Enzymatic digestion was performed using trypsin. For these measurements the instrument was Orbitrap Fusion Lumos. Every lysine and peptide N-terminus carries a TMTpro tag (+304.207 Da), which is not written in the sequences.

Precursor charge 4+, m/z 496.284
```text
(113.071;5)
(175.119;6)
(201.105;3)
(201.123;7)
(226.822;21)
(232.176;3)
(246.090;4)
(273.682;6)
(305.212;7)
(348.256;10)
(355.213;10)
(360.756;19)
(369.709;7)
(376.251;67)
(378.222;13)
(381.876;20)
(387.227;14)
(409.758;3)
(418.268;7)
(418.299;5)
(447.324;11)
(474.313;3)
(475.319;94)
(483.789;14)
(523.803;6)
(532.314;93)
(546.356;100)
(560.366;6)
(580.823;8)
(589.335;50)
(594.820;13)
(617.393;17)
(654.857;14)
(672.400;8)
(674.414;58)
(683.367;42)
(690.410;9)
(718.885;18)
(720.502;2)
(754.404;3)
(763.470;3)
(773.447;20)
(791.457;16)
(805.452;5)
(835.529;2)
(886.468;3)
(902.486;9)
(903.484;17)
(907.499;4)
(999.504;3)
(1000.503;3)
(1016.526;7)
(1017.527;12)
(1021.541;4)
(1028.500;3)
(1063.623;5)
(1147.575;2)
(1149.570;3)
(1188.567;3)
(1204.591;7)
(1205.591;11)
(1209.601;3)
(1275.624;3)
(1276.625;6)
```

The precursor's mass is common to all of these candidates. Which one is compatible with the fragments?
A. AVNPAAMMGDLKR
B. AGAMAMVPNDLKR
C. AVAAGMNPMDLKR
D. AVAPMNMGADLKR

Option: C; peptide: AVAAGMNPMDLKR. b and y ions matched: 9 for A, 7 for B, 20 for C and 11 for D.

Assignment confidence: secure
Assigned peaks: 175.119 -> y_1 | 246.090 -> internal MN | 305.212 -> intact tag | 348.256 -> a_1 | 355.213 -> y_6+++ | 360.756 -> y_3++ | 376.251 -> b_1 | 409.758 -> y_4-NH3++ | 418.268 -> y_4++ | 447.324 -> a_2 | 475.319 -> b_2 | 483.789 -> y_5++ | 523.803 -> y_6-NH3++ | 532.314 -> y_6++ | 546.356 -> b_3 | 580.823 -> y_7-NH3++ | 589.335 -> y_7++ | 617.393 -> b_4 | 654.857 -> y_8++ | 674.414 -> b_5 | 683.367 -> y_9++ | 718.885 -> y_10++ | 720.502 -> y_3 | 754.404 -> y_11++ | 805.452 -> b_6 | 835.529 -> y_4 | 1063.623 -> y_6